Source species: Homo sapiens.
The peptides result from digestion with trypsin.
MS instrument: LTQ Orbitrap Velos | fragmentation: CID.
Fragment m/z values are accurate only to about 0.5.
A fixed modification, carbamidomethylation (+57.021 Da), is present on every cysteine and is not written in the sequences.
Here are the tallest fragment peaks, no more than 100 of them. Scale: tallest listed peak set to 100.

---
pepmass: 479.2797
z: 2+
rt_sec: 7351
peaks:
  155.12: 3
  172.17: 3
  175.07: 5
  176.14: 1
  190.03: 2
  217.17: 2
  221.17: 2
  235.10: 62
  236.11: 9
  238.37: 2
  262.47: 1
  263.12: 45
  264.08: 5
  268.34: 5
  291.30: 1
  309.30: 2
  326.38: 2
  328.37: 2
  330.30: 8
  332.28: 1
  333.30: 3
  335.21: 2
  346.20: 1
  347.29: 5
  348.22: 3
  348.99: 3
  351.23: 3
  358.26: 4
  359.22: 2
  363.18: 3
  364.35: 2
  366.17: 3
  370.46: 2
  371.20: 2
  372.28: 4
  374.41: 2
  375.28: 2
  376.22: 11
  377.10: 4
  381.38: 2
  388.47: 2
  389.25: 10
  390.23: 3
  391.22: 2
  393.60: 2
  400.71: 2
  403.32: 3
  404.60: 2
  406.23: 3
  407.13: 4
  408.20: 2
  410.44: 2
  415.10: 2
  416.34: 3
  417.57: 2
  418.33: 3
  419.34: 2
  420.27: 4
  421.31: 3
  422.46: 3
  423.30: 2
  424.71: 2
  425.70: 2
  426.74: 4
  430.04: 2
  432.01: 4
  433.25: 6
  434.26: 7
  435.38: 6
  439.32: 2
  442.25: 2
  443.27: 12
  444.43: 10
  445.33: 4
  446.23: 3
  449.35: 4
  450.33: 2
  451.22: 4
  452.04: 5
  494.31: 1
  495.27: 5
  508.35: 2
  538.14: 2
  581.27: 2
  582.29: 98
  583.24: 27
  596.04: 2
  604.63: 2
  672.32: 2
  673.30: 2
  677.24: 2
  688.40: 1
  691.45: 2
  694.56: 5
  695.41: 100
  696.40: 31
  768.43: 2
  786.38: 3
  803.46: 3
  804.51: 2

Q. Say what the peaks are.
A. y1 at 155.12 | y2 at 268.34 | y3 at 381.38 | y4 at 495.27 | y5 at 582.29 | y6 at 695.41 | b2 at 263.12 | b3 at 376.22 | b7 at 803.46 | b3-18 at 358.26 | b6-18 at 672.32 | b6-17 at 673.30 | b7-17 at 786.38 | a2 at 235.10 | b3 13C at 377.10 | y5 13C at 583.24 | y6 13C at 696.40 | b7 13C at 804.51

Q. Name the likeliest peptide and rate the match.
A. DFISNLLK[Label:13C(6)15N(2)] (99%)

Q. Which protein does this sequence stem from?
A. Myosin light chain kinase, smooth muscle (MYLK, Q15746), residues 1694 to 1701.

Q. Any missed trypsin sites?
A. Missed sites: 0.

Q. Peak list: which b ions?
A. b2, b3 and b7.